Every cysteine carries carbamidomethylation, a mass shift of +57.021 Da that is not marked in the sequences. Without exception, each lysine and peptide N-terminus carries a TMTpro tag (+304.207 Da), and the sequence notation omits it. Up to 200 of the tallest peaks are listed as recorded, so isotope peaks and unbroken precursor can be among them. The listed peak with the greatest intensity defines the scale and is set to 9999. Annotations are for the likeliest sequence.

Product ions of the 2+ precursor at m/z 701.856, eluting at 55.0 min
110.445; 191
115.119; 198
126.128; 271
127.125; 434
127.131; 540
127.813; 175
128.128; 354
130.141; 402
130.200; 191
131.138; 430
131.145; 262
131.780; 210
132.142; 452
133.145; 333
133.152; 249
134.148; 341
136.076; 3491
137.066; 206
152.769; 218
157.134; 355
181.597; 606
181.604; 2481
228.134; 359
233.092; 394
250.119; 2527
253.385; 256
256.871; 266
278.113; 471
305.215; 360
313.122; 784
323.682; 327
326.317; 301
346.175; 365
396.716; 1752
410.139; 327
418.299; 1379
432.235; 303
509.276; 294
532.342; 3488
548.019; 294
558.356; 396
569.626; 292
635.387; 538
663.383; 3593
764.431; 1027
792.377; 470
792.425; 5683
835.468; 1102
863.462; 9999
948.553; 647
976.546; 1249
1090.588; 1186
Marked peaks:
126.128,tag reporter
127.125,tag reporter
127.131,tag reporter
128.128,tag reporter
130.141,tag reporter
131.138,tag reporter
131.145,tag reporter
132.142,tag reporter
133.145,tag reporter
133.152,tag reporter
134.148,tag reporter
136.076,Y immonium
228.134,internal-IN
250.119,internal-NY-CO
278.113,internal-NY
305.215,tag ion
313.122,y2
410.139,y3-NH3
418.299,b1
532.342,b2
635.387,a3
663.383,b3
764.431,a4
792.425,b4
835.468,a5
863.462,b5
948.553,a6
976.546,b6
1090.588,b7
Suggested sequence: LNMEAINYM, firm
Matched intensity: 80%
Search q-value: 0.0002
Taxon: Mus musculus
Precursor neutral mass: 1401.697 Da
Peptide ends: one end was not made by the enzyme
Order not shown by the fragments: Y8-M9

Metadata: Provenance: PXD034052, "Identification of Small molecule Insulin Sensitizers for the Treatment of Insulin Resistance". Derived from Mus musculus. Conditions of this sample: multiplex: pooled TMTpro-16plex channels of mixed experimental conditions. The proteins were cleaved with trypsin. The instrument in this experiment was Orbitrap Eclipse; ions were fragmented by HCD.